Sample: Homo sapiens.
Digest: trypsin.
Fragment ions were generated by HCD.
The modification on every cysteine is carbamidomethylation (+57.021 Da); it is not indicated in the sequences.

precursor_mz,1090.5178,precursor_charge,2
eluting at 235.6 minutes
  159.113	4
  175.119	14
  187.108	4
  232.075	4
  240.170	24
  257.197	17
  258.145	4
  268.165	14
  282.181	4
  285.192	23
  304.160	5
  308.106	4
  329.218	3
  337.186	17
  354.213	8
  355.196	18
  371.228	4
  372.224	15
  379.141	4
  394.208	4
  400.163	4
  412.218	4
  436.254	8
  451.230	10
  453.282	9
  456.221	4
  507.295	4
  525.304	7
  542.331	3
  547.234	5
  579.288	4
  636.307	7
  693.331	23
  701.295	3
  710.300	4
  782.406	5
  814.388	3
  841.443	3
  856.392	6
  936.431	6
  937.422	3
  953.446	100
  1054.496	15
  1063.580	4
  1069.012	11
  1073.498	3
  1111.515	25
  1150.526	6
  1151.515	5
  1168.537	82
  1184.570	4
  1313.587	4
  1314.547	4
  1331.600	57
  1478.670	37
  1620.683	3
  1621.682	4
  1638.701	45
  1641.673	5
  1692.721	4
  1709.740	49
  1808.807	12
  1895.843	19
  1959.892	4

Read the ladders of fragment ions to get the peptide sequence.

The precursor at m/z 1090.5178, charge 2+, has a neutral mass of 2179.021 Da.

From a start of water plus a proton (19.018), the y ions read from the C-terminal end:
y1 175.119: +156.101 = R
y2 304.160: +129.041 = E
y3 451.230: +147.070 = F
y4 579.288: +128.058 = Q
y5 636.307: +57.019 = G
y6 693.331: +57.024 = G
y7 856.392: +163.061 = Y
y8 953.446: +97.054 = P
y9 1054.496: +101.050 = T
y10 1111.515: +57.019 = G
y11 1168.537: +57.022 = G
y12 1331.600: +163.063 = Y
y13 1478.670: +147.070 = F
y14 1638.701: +160.031 = C(+57.02)
y15 1709.740: +71.039 = A
y16 1808.807: +99.067 = V
y17 1895.843: +87.036 = S
Final y -> MH+: 284.19 = a gap consistent with K + R

Series: b; read from: N-terminus; start: a proton (1.007):
b2 285.192: +284.185 = a gap consistent with K + R
b3 372.224: +87.032 = S
b5 542.331: +170.107 = a gap consistent with A + V, or G + L/I

These steps get as far as {284.185}SVACFYGGTPYGGQFER, leaving the gaps open.

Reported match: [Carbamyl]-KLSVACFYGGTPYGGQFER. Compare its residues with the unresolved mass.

284.185 = [Carbamyl]-KL (calculated 284.185)
The peptide's calculated mass is 2179.016 Da.

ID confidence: 0.99
Peak labels: 953.446 (y8); 1168.537 (y11); 1331.600 (y12); 1709.740 (y15); 1638.701 (y14); 1478.670 (y13); 1111.515 (y10); 285.192 (b2); 693.331 (y6); 1895.843 (y17); 355.196 (b3-NH3); 257.197 (a2); 1054.496 (y9); 372.224 (b3); 175.119 (y1); 268.165 (b2-NH3); 1808.807 (y16); 451.230 (y3); 453.282 (b4-H2O); 354.213 (b3-H2O); 525.304 (b5-NH3); 636.307 (y5); 1150.526 (y11-H2O); 856.392 (y7); 1151.515 (y11-NH3); 304.160 (y2); 1621.682 (y14-NH3); 579.288 (y4); 1313.587 (y12-H2O); 1692.721 (y15-NH3); 232.075 (int. AC); 371.228 (int. LSVA); 258.145 (int. SVA); 379.141 (int. ACF); 159.113 (int. SV-CO); 187.108 (int. SV); 308.106 (int. CF); 542.331 (b5); 1620.683 (y14-H2O)